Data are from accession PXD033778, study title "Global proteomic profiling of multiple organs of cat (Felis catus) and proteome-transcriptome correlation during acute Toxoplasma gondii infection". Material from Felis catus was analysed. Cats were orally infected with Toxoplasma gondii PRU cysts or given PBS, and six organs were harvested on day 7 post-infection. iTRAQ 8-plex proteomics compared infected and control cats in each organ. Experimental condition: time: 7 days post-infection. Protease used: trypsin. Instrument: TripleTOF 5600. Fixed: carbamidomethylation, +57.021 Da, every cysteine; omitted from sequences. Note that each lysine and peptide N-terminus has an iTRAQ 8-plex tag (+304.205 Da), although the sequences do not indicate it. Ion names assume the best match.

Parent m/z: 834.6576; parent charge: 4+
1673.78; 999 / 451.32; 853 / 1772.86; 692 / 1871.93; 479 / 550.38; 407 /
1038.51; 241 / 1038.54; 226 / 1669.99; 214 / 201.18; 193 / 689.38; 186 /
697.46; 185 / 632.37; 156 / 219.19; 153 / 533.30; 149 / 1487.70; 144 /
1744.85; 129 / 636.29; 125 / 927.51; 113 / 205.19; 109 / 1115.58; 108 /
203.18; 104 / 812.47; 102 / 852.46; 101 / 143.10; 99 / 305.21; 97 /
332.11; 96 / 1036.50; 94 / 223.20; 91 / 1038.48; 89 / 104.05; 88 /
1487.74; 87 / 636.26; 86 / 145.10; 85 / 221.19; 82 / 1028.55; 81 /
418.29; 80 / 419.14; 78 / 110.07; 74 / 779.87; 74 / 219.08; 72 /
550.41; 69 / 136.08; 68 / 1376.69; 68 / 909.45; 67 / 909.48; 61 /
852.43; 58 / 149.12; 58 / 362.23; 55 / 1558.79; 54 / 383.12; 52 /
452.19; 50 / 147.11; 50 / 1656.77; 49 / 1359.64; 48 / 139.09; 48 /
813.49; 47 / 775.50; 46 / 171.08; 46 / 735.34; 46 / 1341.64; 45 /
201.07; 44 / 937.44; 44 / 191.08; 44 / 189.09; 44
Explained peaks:
- 1673.78: b14
- 451.32: y1
- 1772.86: b15
- 1871.93: b16
- 550.38: y2
- 1038.51: b8
- 689.38: b5
- 697.46: y3
- 632.37: b4
- 533.30: b3
- 1487.70: b12
- 1744.85: a15
- 927.51: y5
- 1115.58: y7
- 812.47: y4
- 852.46: b6
- 305.21: whole tag
- 332.11: TDD internal
- 1036.50: b18-H2O 2+
- 104.05: imm. M
- 1028.55: y6
- 419.14: STDD internal
- 110.07: imm. H
- 779.87: b13 2+
- 219.08: MS internal
- 136.08: imm. Y
- 909.48: b7
- 362.23: b1
- 1656.77: b14-NH3
- 1359.64: b11
- 171.08: ST-H2O internal
- 1341.64: b11-H2O
- 201.07: MS-H2O internal
- 191.08: MS-CO internal
- 189.09: ST internal
Proposed sequence: GGNVGYGEPSHQADVVMSMSTDDFVK (99%)
Formula: C129[13C]14H223N37[15N]2O48S2 | Matched intensity: 71% | Bonds covered: 20 of 25 | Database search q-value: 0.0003 | Protein: Hydroxysteroid dehydrogenase-like protein 2 (HSDL2, A0ABI7WWQ2) | Precursor neutral mass: 3334.601 Da | Residues whose order the peaks leave open: G2-N3, P9-H11, M17-M19